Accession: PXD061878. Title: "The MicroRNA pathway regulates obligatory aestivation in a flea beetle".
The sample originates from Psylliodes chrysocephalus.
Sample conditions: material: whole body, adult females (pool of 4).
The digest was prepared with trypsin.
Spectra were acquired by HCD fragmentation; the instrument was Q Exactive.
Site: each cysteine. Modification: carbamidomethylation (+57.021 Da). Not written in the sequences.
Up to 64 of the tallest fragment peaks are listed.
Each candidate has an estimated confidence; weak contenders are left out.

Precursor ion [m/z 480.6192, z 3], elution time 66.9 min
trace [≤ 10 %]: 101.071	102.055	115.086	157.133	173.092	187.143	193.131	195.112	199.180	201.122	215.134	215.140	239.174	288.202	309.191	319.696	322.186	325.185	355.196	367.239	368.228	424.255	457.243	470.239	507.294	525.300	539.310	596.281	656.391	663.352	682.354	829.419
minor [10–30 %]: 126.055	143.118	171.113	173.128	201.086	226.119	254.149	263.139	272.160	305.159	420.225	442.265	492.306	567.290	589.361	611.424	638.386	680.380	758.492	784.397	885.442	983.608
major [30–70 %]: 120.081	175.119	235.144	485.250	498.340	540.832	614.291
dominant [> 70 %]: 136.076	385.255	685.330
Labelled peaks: [(175.119, "y1+ +R"), (288.202, "y2+ +L"), (385.255, "y3+ +P"), (193.131, "y3++"), (498.340, "y4+ +I"), (611.424, "y5+ +I"), (758.492, "y6+ +F"), (983.608, "y8+ +PQ"), (492.306, "y8++"), (540.832, "y9++ +P"), (589.361, "y10++ +P"), (263.139, "b2+ +VY"), (457.243, "b4+ +PP"), (682.354, "b6+ +PQ"), (829.419, "b7+ +F"), (368.228, "y3-NH3+"), (235.144, "a2+"), (195.112, "PP internal"), (226.119, "PQ internal"), (420.225, "PPPQ internal"), (470.239, "PPQF internal"), (567.290, "PPPQF internal"), (680.380, "PPPQFI internal"), (101.071, "Q immonium"), (120.081, "F immonium"), (136.076, "Y immonium")]
Match: VYPPPQFIIPLR
Certainty: 0.99
Modified residues: none
Formula: C72H110N16O15
Error: +1.5 ppm
Explained intensity: 56%
Protein: Titin (PSYICH_LOCUS13344, A0A9P0D1M7)
Position in protein: 593-604
Protein's organism: Psylliodes chrysocephalus
Residues the ladder does not order: V1-Y2, P5-Q6
Further peaks fit a co-eluting peptide: VALTGLTVAEYFR, charge 3, m/z 480.60; its peaks: b2+ 171.113, y2+ 322.186, b5+ 442.265, y3+ 485.250, y4+ 614.291, y5+ 685.330, y6+ 784.397, y7+ 885.442